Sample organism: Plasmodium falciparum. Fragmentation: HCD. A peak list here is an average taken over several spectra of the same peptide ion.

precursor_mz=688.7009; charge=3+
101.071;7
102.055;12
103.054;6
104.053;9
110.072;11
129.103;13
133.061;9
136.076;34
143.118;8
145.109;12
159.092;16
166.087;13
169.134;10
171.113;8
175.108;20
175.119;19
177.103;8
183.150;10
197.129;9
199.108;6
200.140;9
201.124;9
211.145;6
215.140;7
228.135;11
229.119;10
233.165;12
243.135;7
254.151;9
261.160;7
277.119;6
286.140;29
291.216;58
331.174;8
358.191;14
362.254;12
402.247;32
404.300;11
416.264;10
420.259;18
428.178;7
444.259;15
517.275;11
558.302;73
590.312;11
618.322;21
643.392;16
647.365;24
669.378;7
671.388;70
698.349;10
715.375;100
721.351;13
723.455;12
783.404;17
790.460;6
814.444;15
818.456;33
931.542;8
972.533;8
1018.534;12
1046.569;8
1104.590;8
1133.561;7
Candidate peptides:
  (itraq4)-EGINIFLDGFVPTDNLR 0.99
Modified residues: an iTRAQ 4-plex tag on the N-terminus | Chemical formula: C91[13C]3H146N23[15N]O28 | Theoretical neutral mass: 2063.0809 Da | Matched intensity: 63% | Bond coverage: 13 of 16 | Residues the ladder does not order: E1-G2, G9-F10, N15-L16
Fragment assignments:
101.071;7 [none]
102.055;12 [Imm-E]
103.054;6 [none]
104.053;9 [none]
110.072;11 [none]
129.103;13 [none]
133.061;9 [none]
136.076;34 [none]
143.118;8 [int. GI-CO]
145.109;12 [intact tag]
159.092;16 [none]
166.087;13 [none]
169.134;10 [int. VP-CO]
171.113;8 [int. GI]
175.108;20 [none]
175.119;19 [y1]
177.103;8 [none]
183.150;10 [none]
197.129;9 [int. VP]
199.108;6 [int. PT]
200.140;9 [int. IN-CO]
201.124;9 [int. LD-CO]
211.145;6 [none]
215.140;7 [none]
228.135;11 [int. IN]
229.119;10 [int. LD]
233.165;12 [int. IF-CO]
243.135;7 [none]
254.151;9 [none]
261.160;7 [int. IF]
277.119;6 [none]
286.140;29 [int. LDG]
291.216;58 [none]
331.174;8 [b2]
358.191;14 [y6^2+]
362.254;12 [none]
402.247;32 [y3]
404.300;11 [none]
416.264;10 [a3]
420.259;18 [none]
428.178;7 [int. PTDN]
444.259;15 [b3]
517.275;11 [y4]
558.302;73 [b4]
590.312;11 [none]
618.322;21 [y5]
643.392;16 [a5]
647.365;24 [none]
669.378;7 [none]
671.388;70 [b5]
698.349;10 [y6-NH3]
715.375;100 [y6]
721.351;13 [none]
723.455;12 [none]
783.404;17 [none]
790.460;6 [a6]
814.444;15 [y7]
818.456;33 [b6]
931.542;8 [b7]
972.533;8 [none]
1018.534;12 [y9]
1046.569;8 [b8]
1104.590;8 [none]
1133.561;7 [y10]